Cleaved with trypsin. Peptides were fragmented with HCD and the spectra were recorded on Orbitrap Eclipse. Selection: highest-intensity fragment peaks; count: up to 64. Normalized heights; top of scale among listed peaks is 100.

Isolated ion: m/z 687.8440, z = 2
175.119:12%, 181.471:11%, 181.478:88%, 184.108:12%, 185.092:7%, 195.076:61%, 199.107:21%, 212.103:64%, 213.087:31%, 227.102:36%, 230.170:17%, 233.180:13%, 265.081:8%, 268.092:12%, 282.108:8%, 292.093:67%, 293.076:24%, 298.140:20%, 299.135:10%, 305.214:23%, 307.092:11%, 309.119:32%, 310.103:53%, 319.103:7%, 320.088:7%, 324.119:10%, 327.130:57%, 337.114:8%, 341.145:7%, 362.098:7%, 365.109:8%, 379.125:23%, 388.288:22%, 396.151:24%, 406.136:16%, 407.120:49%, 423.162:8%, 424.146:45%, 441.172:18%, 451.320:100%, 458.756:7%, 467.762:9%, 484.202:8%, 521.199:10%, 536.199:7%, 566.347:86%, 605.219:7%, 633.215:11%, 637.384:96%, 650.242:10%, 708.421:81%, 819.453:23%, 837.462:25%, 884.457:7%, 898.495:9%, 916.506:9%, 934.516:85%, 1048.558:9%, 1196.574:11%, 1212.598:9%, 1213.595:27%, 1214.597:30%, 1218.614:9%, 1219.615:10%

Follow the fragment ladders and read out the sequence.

The neutral mass is 1373.673 Da for the 2+ precursor at m/z 687.8440.

y series read C-terminus first; origin at water plus a proton (19.018):
y1 451.320: +432.302 = K(+304.21)
y2 566.347: +115.027 = D
y3 637.384: +71.037 = A
y4 708.421: +71.037 = A
y5 837.462: +129.041 = E
y6 934.516: +97.054 = P
y7 1048.558: +114.042 = N
From the end of the y ladder to the whole peptide (MH+): 326.12 = perhaps Y + Y

b ions: N-terminus first, starting mass one proton (1.007):
b2 212.103: +211.096 = perhaps N + P (order unknown)
b3 327.130: +115.027 = D
b4 441.172: +114.042 = N

From these steps alone: [gap 211.096]DNPEAADK[+304.2071].

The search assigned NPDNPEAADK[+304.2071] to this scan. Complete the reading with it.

211.096 = NP (calculated 211.096)
The whole peptide comes to 1373.675 Da, against 1373.673 measured.

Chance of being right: 0.99
Identified fragments:
184.108	a2
185.092	PD-CO internal
195.076	b2-NH3
199.107	PE-CO internal
212.103	b2
213.087	PD internal
227.102	PE internal
298.140	PEA internal
299.135	a3
305.214	cleaved tag
309.119	b3-H2O
310.103	b3-NH3
327.130	b3
341.145	NPE internal
423.162	b4-H2O
424.146	b4-NH3
441.172	b4
451.320	y1
458.756	y6-H2O++
467.762	y6++
484.202	PEAAD internal
521.199	b5-NH3
566.347	y2
637.384	y3
650.242	b6-NH3
708.421	y4
819.453	y5-H2O
837.462	y5
916.506	y6-H2O
934.516	y6
1048.558	y7